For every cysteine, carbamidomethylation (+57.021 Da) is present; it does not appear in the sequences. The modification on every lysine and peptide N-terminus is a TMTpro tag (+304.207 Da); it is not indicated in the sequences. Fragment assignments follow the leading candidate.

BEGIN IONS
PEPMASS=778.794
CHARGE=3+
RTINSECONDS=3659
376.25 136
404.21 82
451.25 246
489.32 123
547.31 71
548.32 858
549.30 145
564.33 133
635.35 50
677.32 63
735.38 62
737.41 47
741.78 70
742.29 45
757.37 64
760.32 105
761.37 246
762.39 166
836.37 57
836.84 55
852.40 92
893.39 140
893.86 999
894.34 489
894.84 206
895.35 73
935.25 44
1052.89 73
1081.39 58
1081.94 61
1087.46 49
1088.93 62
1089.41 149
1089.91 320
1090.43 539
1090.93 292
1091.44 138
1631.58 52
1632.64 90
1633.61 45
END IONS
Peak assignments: b7^2 (893.86) | y2 (548.32) | y1 (451.25) | y2 iso1 (549.30) | b2 (852.40) | y7^2 (741.78) | y6^2 (677.32) | b6^2 (836.37) | b1 (737.41)
Best hit: KDEEKEDPK
Match probability: 99%
Bonds covered: 6 of 8
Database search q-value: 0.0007
Protein match: Nucleosome assembly protein 1-like 1 (NAP1L1, P55209)
Residues: 157-165
Taxon: Homo sapiens
Observed mass: 2333.360 Da

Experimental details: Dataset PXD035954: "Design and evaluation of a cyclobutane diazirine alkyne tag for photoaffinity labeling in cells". The sample was sourced from Homo sapiens. Peptides were produced with trypsin as the protease. The instrument in this experiment was Orbitrap Fusion Lumos; ions were fragmented by CID. Low-resolution MS/MS; allow 0.5 m/z on fragment masses.